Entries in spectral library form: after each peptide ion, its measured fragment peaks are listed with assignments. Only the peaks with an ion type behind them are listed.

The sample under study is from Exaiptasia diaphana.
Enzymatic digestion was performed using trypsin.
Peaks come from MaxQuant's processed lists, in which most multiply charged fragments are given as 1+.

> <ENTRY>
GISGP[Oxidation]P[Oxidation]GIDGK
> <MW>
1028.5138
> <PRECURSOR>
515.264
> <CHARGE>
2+
859.413 : 100 y9
772.383 : 33 y8
715.362 : 97 y7
602.315 : 7 y6
512.237 : 6 int P[Oxidation]P[Oxidation]GID
489.264 : 5 y5
319.162 : 5 y3
297.155 : 6 b4-H2O
258.145 : 5 b3
204.134 : 4 y2
171.113 : 36 b2
143.118 : 69 a2
129.102 : 3 y1-H2O
Probability correct: 90%

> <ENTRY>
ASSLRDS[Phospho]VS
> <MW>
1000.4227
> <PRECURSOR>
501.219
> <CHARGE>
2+
930.398 : 18 y8
843.360 : 84 y7
832.417 : 29 y8-H3PO4
825.356 : 8 y7-H2O
798.411 : 84 b8-H3PO4
756.328 : 15 y6
745.384 : 100 y7-H3PO4
699.342 : 61 b7-H3PO4
658.352 : 19 y6-H3PO4
643.244 : 10 y5
630.316 : 6 b6
545.266 : 14 y5-H3PO4
515.295 : 7 b5
416.711 : 8 y8-H3PO4++
389.166 : 7 y4-H3PO4
228.098 : 17 b3-H2O
205.118 : 4 y2
159.076 : 54 b2
131.082 : 45 a2
106.050 : 50 y1
Probability correct: 99%